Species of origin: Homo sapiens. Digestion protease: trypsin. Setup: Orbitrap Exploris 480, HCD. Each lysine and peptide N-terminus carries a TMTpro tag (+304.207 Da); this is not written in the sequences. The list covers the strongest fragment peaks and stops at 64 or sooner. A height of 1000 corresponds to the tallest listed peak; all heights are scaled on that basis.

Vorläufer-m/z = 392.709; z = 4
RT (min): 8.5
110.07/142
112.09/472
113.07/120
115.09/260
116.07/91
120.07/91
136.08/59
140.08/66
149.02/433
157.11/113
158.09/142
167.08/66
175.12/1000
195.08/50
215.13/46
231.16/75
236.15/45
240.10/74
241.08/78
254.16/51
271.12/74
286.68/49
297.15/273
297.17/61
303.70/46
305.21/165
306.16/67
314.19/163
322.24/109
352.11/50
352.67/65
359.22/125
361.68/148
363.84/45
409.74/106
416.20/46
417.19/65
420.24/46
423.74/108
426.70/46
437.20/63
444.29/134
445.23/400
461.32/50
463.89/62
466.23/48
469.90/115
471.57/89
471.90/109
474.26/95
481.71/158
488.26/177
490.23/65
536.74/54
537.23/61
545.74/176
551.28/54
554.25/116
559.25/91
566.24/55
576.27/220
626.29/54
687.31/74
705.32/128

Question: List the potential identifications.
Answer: RQQEEMMRR - 99%

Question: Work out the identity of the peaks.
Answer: 112.09 is imm. R-NH3, 157.11 is y1-H2O, 158.09 is y1-NH3, 175.12 is y1, 231.16 is b1(2+), 286.68 is b2-NH3(2+), 297.15 is y4(2+), 305.21 is tag ion, 314.19 is y2-NH3, 352.67 is y5-H2O(2+), 359.22 is b3(2+), 361.68 is y5(2+), 417.19 is y6-H2O(2+), 423.74 is b4(2+), 445.23 is y3-NH3, 461.32 is b1, 481.71 is y7-NH3(2+), 488.26 is b5(2+), 490.23 is y7(2+), 545.74 is y8-NH3(2+), 554.25 is y8(2+), 576.27 is y4-NH3, 705.32 is y5-NH3